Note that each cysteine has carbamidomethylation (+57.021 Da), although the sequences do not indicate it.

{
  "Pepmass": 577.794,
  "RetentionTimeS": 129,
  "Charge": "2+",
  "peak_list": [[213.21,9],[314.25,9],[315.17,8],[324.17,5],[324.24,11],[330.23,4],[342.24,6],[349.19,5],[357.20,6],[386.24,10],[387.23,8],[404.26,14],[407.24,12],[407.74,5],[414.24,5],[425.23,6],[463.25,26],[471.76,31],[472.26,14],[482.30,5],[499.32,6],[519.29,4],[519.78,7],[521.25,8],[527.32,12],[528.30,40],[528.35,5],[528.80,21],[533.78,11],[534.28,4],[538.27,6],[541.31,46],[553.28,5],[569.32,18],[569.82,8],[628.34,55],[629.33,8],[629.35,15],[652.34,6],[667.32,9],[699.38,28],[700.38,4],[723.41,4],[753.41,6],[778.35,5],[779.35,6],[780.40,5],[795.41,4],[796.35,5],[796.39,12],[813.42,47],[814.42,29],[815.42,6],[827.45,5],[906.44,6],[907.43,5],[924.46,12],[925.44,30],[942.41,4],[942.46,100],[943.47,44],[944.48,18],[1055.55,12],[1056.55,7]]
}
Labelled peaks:
m/z 213.21: b2+
m/z 314.25: a3+
m/z 324.24: b3-H2O+
m/z 342.24: b3+
m/z 386.24: y3-H2O+
m/z 404.26: y3+
m/z 407.24: y7++
m/z 471.76: y8++
m/z 499.32: a5+
m/z 527.32: b5+
m/z 528.30: y9++
m/z 541.31: y4+
m/z 628.34: y5+
m/z 629.33: y5+ iso1
m/z 699.38: y6+
m/z 700.38: y6+ iso1
m/z 723.41: a7+
m/z 795.41: y7-H2O+
m/z 796.39: y7-NH3+
m/z 813.42: y7+
m/z 814.42: y7+ iso1
m/z 924.46: y8-H2O+
m/z 925.44: y8-NH3+
m/z 942.46: y8+
m/z 943.47: y8+ iso1
m/z 1055.55: y9+
m/z 1056.55: y9+ iso1
Best hit: VLENASHQEK
Probability correct: 99%
Mods: none
Monoisotopic mass: 1153.5728 Da
Intensity explained: 67%
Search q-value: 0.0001
Protein: Protein transport protein SEC20 (SEC20, P28791)
Protein's organism: Saccharomyces cerevisiae
Neutral mass: 1153.573 Da

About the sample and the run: Organism(s): Saccharomyces cerevisiae. Experimental condition: strain: BY4741; material: isolated vacuoles; genotype: vps35 deletion; time: stationary phase. Digestion enzyme: trypsin. MS2 resolution: low (0.5 m/z tolerance).